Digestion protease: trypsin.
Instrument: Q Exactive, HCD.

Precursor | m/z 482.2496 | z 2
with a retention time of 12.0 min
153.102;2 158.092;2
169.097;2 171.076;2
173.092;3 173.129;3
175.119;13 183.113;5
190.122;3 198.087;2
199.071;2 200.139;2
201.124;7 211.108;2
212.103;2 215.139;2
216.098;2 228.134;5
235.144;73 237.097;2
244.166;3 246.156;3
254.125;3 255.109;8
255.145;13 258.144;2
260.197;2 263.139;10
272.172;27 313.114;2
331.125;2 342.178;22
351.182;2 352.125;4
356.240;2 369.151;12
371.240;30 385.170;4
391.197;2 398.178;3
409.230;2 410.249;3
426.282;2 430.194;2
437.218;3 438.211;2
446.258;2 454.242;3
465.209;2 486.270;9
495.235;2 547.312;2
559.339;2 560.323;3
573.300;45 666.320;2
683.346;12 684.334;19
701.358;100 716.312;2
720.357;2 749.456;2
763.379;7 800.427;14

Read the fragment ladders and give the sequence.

The precursor appears at m/z 482.2496 with charge 2+; its neutral mass is 962.485 Da.

y ions in order from the C-terminus, measured from water plus a proton (19.018):
y1 175.119: +156.101 = R
y2 272.172: +97.053 = P
y3 371.240: +99.068 = V
y4 486.270: +115.030 = D
y5 573.300: +87.030 = S
y6 701.358: +128.058 = Q
y7 800.427: +99.069 = V
End of the y ladder to MH+: 163.06 = Y

The b series is read from the N-terminus and starts from a proton (1.007):
b2 263.139: +262.132 = a gap consistent with V + Y
b3 391.197: +128.058 = Q

This spectrum was matched to YVQSDVPR, which has a computed mass of 962.482 Da.

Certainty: high
What each peak is:
158.092	y1-NH3
175.119	y1
198.087	int QS-H2O
200.139	int VQ-CO
216.098	int QS
228.134	int VQ
235.144	a2
255.145	y2-NH3
263.139	b2
272.172	y2
313.114	int QSD-H2O
331.125	int QSD
342.178	y6-H2O^2
351.182	y6^2
371.240	y3
391.197	b3
430.194	int VQSD
486.270	y4
573.300	y5
683.346	y6-H2O
684.334	y6-NH3
701.358	y6
800.427	y7